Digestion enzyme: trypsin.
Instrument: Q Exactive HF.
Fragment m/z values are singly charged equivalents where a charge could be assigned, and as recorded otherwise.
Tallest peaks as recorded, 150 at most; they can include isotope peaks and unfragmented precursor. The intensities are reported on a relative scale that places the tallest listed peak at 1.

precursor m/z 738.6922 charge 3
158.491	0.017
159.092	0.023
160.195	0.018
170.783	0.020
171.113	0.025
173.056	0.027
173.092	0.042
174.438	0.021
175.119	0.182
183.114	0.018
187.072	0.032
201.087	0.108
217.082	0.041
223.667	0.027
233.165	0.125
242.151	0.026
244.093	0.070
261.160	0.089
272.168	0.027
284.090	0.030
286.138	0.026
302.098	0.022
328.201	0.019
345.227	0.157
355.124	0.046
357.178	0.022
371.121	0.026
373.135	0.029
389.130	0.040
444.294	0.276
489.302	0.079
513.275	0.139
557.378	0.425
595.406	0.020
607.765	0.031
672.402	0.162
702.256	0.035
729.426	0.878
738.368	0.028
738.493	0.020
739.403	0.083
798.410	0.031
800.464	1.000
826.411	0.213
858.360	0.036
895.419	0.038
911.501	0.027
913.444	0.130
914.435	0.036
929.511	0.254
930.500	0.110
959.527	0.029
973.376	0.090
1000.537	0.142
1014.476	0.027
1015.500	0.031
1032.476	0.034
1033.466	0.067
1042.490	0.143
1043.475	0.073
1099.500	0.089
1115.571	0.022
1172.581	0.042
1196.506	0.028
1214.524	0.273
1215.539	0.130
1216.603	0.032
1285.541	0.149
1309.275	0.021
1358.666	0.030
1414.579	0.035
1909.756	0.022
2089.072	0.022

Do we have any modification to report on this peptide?
No modifications to list.

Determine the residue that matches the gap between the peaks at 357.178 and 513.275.
The step is 156.097; arginine (R) has residue mass 156.101 and matches it.

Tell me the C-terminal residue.
Arginine, written R.

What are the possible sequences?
{"AGIDRPSESEGDAEAGDIVAVR": "firm"}

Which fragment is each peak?
800.464: y8, 729.426: y7, 557.378: y5, 444.294: y4, 1214.524: b12, 929.511: y9, 826.411: b8, 175.119: y1, 672.402: y6, 345.227: y3, 1285.541: b13, 1042.490: b10, 1000.537: y10, 513.275: b5, 913.444: b9, 201.087: AE internal, 1099.500: b11, 244.093: GDA internal, 173.092: AE-CO internal, 1172.581: y12, 217.082: SE internal, 389.130: SEGD internal, 895.419: b9-H2O, 187.072: EG internal, 607.765: b12²⁺, 798.410: a8, 284.090: EGD-H2O internal, 373.135: EGDA internal, 1196.506: b12-H2O, 173.056: GD internal, 911.501: y9-H2O, 242.151: b3, 286.138: GID internal, 171.113: GI internal, 302.098: EGD internal, 1115.571: y11, 357.178: b4, 328.201: y3-NH3

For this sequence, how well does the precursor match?
Expected m/z 738.6926; deviation -0.6 ppm.

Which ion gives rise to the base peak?
You are looking at y8 at m/z 800.464, which corresponds to the last 8 residues (AGDIVAVR), charge 1+.

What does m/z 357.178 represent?
The identity of the m/z 357.178 peak is b4: the first 4 residues (AGID), charge 1+.